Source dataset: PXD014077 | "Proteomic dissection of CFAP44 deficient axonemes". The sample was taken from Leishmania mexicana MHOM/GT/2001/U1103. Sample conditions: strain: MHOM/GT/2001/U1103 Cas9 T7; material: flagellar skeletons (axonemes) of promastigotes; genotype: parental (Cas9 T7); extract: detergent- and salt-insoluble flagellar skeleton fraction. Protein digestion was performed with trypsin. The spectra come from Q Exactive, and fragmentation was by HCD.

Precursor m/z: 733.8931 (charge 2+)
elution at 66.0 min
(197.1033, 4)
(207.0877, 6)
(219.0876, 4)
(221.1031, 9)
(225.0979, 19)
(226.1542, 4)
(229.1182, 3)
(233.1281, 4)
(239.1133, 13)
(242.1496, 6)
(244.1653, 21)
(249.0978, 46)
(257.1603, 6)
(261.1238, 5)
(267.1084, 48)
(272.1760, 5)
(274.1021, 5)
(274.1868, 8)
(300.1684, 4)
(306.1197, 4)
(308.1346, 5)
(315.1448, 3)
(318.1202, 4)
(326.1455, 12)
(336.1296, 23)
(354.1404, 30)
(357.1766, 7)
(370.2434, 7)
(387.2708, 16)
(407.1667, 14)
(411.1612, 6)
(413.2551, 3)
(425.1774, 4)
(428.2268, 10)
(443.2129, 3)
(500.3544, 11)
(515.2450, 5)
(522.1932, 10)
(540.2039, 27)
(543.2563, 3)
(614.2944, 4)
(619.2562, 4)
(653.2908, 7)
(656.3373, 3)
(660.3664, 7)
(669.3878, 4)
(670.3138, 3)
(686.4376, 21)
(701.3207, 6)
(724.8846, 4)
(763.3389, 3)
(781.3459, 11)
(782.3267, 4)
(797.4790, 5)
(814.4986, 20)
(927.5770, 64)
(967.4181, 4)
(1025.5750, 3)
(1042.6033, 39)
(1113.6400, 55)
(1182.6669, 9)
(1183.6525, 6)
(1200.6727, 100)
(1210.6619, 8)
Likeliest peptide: (ac)-SHSADLQWILVR
Reliability: very strong, 99%
Next best: none
Theoretical neutral mass: 1465.7678 Da
Precursor error: +2.6 ppm
Source protein: Putative 60S ribosomal protein L28 (LMXM_11_1130, E8NHE3)
Peak annotations:
274.1868 → y2
387.2708 → y3
500.3544 → y4
686.4376 → y5
814.4986 → y6
927.5770 → y7
1042.6033 → y8
1113.6400 → y9
1200.6727 → y10
267.1084 → b2
354.1404 → b3
425.1774 → b4
540.2039 → b5
653.2908 → b6
781.3459 → b7
967.4181 → b8
257.1603 → y2-NH3
370.2434 → y3-NH3
1025.5750 → y8-NH3
1182.6669 → y10-H2O
1183.6525 → y10-NH3
660.3664 → y11-H2O 2+
249.0978 → b2-H2O
336.1296 → b3-H2O
407.1667 → b4-H2O
522.1932 → b5-H2O
763.3389 → b7-H2O
239.1133 → a2
326.1455 → a3
724.8846 → parent-H2O 2+
197.1033 → internal HS-CO
207.0877 → internal HS-H2O
225.0979 → internal HS
229.1182 → internal DL
242.1496 → internal LQ
272.1760 → internal WI-CO
274.1021 → internal SAD
300.1684 → internal WI
315.1448 → internal QW
357.1766 → internal DLQ
411.1612 → internal HSAD
413.2551 → internal WIL
428.2268 → internal LQW
543.2563 → internal DLQW